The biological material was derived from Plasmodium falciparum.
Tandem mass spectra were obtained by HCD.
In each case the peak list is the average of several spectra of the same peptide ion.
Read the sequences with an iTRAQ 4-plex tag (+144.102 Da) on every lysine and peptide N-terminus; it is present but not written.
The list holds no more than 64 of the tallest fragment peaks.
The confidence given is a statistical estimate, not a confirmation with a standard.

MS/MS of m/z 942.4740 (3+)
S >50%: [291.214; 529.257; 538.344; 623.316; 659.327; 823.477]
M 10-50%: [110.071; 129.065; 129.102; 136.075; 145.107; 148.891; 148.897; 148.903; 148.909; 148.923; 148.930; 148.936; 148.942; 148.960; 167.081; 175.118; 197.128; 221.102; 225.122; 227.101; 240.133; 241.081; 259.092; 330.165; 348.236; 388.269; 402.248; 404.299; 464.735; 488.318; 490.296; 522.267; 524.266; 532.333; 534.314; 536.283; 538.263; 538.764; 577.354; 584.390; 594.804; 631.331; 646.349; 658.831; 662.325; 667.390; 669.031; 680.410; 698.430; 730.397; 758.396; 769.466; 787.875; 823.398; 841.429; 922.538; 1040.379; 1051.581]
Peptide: TFEHVTSEIGAEEAEEVGVEHLLR
Confidence: very strong
Share of listed intensity explained: 50%
Bond coverage: 15 of 23
Order not fixed by the main ion series: T1-E3, T6-E8, G18-V19, H21-L23
Annotated peaks: {"175.118": "y1", "538.344": "y4", "667.390": "y5", "823.477": "y7", "922.538": "y8", "1051.581": "y9", "522.267": "b3", "659.327": "b4", "330.165": "b4++", "758.396": "b5", "538.263": "b8++", "594.804": "b9++", "623.316": "b10++", "658.831": "b11++", "787.875": "b13++", "823.398": "b14++", "841.429": "b6-H2O", "464.735": "b7-H2O++", "529.257": "b8-H2O++", "631.331": "a4", "730.397": "a5", "129.065": "int. GA", "241.081": "int. EE-H2O", "259.092": "int. EE", "110.071": "immonium H", "145.107": "intact tag", "538.764": "b8++ isotope"}